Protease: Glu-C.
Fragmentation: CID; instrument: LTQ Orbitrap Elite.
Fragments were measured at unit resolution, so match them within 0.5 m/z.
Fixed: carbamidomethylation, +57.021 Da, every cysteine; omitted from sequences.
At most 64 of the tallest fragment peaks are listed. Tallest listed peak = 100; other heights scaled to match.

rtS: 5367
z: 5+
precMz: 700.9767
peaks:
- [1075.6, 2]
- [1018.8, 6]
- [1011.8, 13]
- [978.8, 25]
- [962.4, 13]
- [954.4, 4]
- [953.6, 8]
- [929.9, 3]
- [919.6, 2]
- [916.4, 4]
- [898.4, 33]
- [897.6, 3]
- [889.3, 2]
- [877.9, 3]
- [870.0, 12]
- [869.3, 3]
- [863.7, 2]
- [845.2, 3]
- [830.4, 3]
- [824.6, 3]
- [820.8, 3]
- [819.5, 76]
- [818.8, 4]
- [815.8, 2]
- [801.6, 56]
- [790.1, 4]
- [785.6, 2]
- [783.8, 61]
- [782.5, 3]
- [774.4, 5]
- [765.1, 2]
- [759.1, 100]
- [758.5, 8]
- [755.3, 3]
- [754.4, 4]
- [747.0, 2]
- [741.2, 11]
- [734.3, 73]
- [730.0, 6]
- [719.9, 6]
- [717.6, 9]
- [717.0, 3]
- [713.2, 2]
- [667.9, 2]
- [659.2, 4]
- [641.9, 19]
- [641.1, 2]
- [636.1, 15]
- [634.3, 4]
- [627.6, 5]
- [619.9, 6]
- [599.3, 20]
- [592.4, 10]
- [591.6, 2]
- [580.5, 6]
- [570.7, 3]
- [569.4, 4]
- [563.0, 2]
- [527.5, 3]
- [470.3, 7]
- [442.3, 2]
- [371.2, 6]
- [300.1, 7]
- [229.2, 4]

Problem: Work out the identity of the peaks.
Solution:
898.4: y17^2
599.3: y17^3
962.4: y18^2
229.2: b2
300.1: b3
371.2: b4
470.3: b5
569.4: b6

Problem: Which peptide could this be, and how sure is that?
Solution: DLAAVVGEDVGRVAILQGPMAAKHSTKVNEPAKE (confident)

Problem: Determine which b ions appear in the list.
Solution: b2, b3, b4, b5 and b6.

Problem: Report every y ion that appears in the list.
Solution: y17 and y18.

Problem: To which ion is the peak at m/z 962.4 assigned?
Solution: The signal at m/z 962.4 is annotated y18^2: the last 18 residues (QGPMAAKHSTKVNEPAKE), charge 2+.

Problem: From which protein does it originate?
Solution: Fatty acid synthase subunit beta (fas1, Q9UUG0), residues 1041 to 1074.